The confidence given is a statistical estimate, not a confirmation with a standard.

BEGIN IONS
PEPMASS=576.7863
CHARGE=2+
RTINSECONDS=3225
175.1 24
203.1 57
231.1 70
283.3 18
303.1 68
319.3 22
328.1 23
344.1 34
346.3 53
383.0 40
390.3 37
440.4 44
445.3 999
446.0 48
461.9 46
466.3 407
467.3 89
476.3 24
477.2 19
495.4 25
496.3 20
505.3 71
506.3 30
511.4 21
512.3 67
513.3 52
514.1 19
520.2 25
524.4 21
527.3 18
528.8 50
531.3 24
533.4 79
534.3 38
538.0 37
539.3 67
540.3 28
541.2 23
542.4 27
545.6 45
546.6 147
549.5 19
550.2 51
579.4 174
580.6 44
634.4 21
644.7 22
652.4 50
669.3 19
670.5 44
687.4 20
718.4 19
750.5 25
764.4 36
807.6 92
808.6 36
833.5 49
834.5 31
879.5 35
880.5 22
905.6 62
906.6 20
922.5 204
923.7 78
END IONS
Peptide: TEDGK[Carbamyl]IYQR
How sure: strong, 90%
Calculated monoisotopic mass: 1151.5571 Da
Mass error: +0.8 ppm
Intensity explained: 38%
Bonds covered: 7 of 8
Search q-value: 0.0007
Observed mass: 1151.558 Da
Labelled peaks:
* 175.1 = y1
* 203.1 = a2
* 231.1 = b2
* 303.1 = y2
* 328.1 = b3-18
* 346.3 = b3
* 466.3 = y3
* 467.3 = y3 13C
* 579.4 = y4
* 580.6 = y4 13C
* 670.5 = b6-17
* 687.4 = b6
* 750.5 = y5
* 807.6 = y6
* 808.6 = y6 13C
* 905.6 = y7-17
* 906.6 = y7-17 13C
* 922.5 = y7
* 923.7 = y7 13C

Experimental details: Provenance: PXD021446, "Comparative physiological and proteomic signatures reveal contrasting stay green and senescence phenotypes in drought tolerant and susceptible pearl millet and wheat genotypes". The study's record names Triticum aestivum and [Pennisetum] glaucum subsp. monodii. Comparative physiological and proteomic study of drought stress responses in drought-tolerant and susceptible genotypes of pearl millet (843-22B, ICTP8203) and wheat (White Fife, TRI 5630). Roots, leaves and seeds were collected from well-watered control and drought-stressed plants with four biological replicates per condition to define stay-green and senescence proteome signatures. Sample conditions: extract: total protein, SDS-PAGE pre-fractionated, in-gel tryptic digest. Digestion enzyme: trypsin. For these measurements the instrument was LTQ Orbitrap Elite and fragmentation was done by CID. Low-resolution MS/MS; allow 0.5 m/z on fragment masses.